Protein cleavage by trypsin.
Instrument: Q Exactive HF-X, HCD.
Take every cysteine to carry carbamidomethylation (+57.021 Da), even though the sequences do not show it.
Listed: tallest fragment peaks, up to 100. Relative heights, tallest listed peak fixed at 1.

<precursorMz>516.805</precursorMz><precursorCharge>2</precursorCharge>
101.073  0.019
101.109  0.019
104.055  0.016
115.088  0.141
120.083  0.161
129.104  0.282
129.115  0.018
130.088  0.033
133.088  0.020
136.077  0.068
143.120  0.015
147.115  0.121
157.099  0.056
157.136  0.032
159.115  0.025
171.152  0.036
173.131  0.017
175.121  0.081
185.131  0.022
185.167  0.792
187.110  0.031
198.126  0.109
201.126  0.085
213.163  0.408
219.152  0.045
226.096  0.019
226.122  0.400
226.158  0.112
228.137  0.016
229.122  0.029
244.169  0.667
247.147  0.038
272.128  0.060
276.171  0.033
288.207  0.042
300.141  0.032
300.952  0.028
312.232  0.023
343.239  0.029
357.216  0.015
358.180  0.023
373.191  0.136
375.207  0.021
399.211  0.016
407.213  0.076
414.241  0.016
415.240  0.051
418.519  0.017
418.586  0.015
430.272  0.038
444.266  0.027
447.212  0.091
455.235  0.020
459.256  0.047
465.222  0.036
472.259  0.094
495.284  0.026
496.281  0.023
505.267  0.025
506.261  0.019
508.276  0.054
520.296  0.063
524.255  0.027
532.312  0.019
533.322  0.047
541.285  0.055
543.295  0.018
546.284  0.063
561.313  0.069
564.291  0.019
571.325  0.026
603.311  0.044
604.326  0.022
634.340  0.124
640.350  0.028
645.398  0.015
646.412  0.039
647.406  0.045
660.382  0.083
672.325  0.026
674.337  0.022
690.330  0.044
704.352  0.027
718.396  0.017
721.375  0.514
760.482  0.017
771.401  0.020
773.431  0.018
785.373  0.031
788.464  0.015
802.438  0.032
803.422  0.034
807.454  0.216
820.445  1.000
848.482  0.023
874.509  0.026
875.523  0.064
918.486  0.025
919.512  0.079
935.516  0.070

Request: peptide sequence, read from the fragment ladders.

The precursor m/z of 516.805 at charge 2+ translates to a neutral mass of 1031.595 Da.

y series, read from the C-terminus, beginning at water plus a proton (19.018):
y1 175.121: +156.103 = R
y2 276.171: +101.050 = T
y3 407.213: +131.042 = M
y4 520.296: +113.083 = L/I
y5 634.340: +114.044 = N
y6 721.375: +87.035 = S
y7 820.445: +99.070 = V
y8 919.512: +99.067 = V
Taking the last y ion from MH+ leaves 113.09 = L/I

The b series is read from the N-terminus and starts from a proton (1.007):
b2 213.163: +212.156 = possibly L/I + V (order not shown)
b3 312.232: +99.069 = V

This spectrum was matched to LVVSNLMTR, which has a computed mass of 1031.580 Da. Telling L from I takes more than these masses.

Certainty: very strong
Peak identities:
ion	m/z
y1	175.121
y2	276.171
y3	407.213
y4	520.296
y5	634.340
y6	721.375
y7	820.445
y8	919.512
b2	213.163
b3	312.232
y6-17	704.352
y7-18	802.438
y7-17	803.422
b5-17	496.281
a2	185.167
int VS-28	159.115
int VS	187.110
int NL	228.137
int VSNL	414.241
imm. M	104.055
imm. R	129.115